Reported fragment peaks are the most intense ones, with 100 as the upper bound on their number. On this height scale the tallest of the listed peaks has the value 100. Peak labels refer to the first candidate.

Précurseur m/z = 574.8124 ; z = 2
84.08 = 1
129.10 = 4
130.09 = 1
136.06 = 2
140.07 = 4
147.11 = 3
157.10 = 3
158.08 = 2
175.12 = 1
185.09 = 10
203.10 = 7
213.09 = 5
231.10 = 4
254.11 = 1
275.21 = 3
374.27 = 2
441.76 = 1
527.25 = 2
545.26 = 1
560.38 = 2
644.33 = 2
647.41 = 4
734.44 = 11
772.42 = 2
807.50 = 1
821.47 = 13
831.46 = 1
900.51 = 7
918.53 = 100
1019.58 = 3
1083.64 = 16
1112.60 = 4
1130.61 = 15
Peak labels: {"y1 +K": 147.11, "y2 +K": 275.21, "y3 +V": 374.27, "y5 +SV": 560.38, "y6 +S": 647.41, "y7 +S": 734.44, "y8 +S": 821.47, "y9 +P": 918.53, "y10 +T": 1019.58, "b2 +ET": 231.10, "y1-18": 129.10, "y1-17": 130.09, "y9-18": 900.51, "b2-18": 213.09, "a2": 203.10, "int. PS-28": 157.10, "int. PS": 185.09, "int. PSSSSV": 545.26, "immonium K-17": 84.08}
Leading candidate: ETPSSSSVVKK
How sure: 99%
Modified residues: none
Elemental formula: C48H85N13O19
Share of listed intensity explained: 77%
Bond coverage: 9 of 10
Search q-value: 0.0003

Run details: The sample analysed here came from Homo sapiens. No protease digestion was performed before the peptides were measured. The instrument in this experiment was orbitrap.